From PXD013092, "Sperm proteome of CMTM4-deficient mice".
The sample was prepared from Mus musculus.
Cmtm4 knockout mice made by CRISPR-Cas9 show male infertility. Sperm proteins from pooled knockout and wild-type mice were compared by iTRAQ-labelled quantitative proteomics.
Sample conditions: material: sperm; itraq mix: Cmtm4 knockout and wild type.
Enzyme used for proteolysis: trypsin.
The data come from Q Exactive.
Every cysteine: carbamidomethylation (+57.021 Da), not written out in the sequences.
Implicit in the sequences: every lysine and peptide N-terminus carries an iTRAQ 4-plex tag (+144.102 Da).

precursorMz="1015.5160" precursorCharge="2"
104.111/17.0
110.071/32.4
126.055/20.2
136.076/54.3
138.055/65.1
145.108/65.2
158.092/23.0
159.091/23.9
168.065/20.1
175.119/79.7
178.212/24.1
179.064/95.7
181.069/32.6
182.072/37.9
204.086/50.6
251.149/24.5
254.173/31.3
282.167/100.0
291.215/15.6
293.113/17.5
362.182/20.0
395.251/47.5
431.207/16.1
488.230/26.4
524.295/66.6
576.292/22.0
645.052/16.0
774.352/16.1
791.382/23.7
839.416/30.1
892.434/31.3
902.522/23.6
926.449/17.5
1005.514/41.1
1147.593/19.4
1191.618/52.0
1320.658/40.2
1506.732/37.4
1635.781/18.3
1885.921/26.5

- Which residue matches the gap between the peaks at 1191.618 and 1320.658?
  A difference of 129.040 is observed; it matches glutamate (E), residue mass 129.043.

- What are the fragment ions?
  175.119 → y1
576.292 → y5
791.382 → y7
892.434 → y8
1005.514 → y9
1191.618 → y11
1320.658 → y12
1506.732 → y13
1635.781 → y14
282.167 → b1
395.251 → b2
524.295 → b3
839.416 → b5
926.449 → b6
158.092 → y1-NH3
431.207 → y3-NH3
488.230 → y4-NH3
774.352 → y7-NH3
254.173 → a1
110.071 → immonium H
159.091 → immonium W
145.108 → intact tag

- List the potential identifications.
  HIEWESVLTNTAGCLR, probability 0.99